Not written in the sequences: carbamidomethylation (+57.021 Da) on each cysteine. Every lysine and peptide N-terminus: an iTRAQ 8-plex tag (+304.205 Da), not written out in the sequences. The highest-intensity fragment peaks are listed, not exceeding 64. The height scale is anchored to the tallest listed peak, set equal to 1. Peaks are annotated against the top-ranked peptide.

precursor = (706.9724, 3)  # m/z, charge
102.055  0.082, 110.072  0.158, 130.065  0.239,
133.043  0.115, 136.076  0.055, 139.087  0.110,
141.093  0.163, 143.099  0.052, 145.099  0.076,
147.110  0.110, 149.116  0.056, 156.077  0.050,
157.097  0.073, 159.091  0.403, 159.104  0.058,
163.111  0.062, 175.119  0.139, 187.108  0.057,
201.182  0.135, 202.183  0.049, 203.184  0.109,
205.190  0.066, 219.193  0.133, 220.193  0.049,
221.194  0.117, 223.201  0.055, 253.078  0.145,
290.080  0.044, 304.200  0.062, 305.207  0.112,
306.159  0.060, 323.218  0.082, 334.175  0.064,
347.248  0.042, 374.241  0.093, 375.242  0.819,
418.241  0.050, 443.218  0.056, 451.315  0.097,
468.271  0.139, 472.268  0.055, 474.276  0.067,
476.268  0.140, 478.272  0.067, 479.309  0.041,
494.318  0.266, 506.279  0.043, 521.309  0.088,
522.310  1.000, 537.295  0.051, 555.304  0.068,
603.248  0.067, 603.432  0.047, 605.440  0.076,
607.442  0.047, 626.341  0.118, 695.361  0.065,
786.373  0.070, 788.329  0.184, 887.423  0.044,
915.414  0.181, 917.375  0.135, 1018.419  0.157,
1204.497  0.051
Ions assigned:
* 175.119 = y1
* 306.159 = y2
* 443.218 = y3
* 603.248 = y4
* 788.329 = y6
* 917.375 = y7
* 1018.419 = y8
* 1204.497 = y9
* 468.271 = b1
* 555.304 = b2
* 626.341 = b3
* 786.373 = b4
* 915.414 = b5
* 537.295 = b2-H2O
* 887.423 = a5
* 102.055 = immonium E
* 110.072 = immonium H
* 133.043 = immonium C(cam)
* 136.076 = immonium Y
* 159.091 = immonium W
Match: YSACEWTEGQCHMR - high
Modifications: only the fixed ones | Chemical formula: C81[13C]7H131N26[15N]O28S3 | Explained intensity: 30% | Order not shown by the fragments: G9-Q10

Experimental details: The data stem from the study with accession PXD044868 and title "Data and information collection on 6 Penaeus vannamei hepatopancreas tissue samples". Derived from Penaeus vannamei. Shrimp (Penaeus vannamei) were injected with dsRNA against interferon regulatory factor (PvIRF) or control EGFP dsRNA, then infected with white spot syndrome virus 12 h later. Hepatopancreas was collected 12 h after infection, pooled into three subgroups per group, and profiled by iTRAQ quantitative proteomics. Sample conditions: material: hepatopancreas; treatment: white spot syndrome virus infection; time: 12 h post infection. Digestion was done with trypsin. These spectra were measured on Q Exactive HF.